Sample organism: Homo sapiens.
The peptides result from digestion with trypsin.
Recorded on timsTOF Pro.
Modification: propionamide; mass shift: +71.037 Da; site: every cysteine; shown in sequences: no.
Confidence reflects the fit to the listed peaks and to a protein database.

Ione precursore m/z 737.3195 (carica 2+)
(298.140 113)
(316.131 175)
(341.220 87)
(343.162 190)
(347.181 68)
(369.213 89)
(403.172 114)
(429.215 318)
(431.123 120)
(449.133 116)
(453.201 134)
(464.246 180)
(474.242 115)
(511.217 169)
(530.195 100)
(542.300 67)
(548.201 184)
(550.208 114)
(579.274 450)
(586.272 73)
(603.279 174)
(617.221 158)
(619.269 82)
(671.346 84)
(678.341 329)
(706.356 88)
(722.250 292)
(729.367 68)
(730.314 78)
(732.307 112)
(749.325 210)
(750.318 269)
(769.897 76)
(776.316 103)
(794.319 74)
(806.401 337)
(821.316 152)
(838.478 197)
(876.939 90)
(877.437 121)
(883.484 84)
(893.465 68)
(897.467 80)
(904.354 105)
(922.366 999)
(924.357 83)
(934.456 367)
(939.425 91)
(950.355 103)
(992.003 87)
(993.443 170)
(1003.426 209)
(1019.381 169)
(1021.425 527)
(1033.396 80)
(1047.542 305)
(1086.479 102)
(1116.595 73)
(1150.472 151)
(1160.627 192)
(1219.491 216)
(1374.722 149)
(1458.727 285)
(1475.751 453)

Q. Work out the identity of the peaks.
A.
| m/z | ion |
|---|---|
| 453.201 | y4 |
| 474.242 | b4 |
| 603.279 | b5 |
| 750.318 | b6 |
| 922.366 | b8 |
| 1021.425 | b9 |
| 1150.472 | b10 |
| 732.307 | b6-18 |
| 904.354 | b8-18 |
| 1003.426 | b9-18 |
| 1086.479 | b10-64 |
| 1219.491 | b11-18 |
| 347.181 | a3 |
| 993.443 | a9 |
| 449.133 | EM[Oxidation]GD internal |

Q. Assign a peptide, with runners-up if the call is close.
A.
1) TVCVEM[Oxidation]GDVESAF (near certain, 99%)

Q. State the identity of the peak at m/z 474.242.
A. The ion at m/z 474.242 is b4, corresponding to the first 4 residues (TVCV), charge 1+.